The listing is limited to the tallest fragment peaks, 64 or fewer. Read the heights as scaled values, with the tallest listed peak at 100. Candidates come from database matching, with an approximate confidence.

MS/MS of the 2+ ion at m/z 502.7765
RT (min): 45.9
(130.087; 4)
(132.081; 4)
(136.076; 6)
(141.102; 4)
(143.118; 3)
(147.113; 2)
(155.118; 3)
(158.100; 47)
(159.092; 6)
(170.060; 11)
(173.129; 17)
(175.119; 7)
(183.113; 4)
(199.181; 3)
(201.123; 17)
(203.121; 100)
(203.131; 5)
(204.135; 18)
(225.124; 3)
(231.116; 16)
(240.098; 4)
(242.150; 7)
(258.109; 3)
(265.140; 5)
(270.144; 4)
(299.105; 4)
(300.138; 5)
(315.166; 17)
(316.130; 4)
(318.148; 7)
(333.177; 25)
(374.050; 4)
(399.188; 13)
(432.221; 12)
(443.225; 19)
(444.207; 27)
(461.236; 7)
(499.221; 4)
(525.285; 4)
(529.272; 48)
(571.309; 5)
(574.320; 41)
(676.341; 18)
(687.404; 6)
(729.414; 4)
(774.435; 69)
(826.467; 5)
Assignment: MVSLLQE[Carbamidomethyl]K [70%]; else something unlisted [30%]
Fragment annotation: 130.087 [y1-NH3], 147.113 [y1], 173.129 [internal SL-CO], 183.113 [internal SL-H2O], 201.123 [internal SL], 203.121 [a2], 231.116 [b2], 242.150 [internal LQ], 300.138 [b3-H2O], 315.166 [y2-H2O], 318.148 [b3], 333.177 [y2], 443.225 [y3-H2O], 444.207 [y3-NH3], 461.236 [y3], 574.320 [y4], 687.404 [y5], 774.435 [y6]

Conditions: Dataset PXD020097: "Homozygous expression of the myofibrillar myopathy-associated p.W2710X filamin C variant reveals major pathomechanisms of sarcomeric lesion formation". In terms of species, the sample is from Mus musculus. Enzyme: trypsin. The data come from Q Exactive.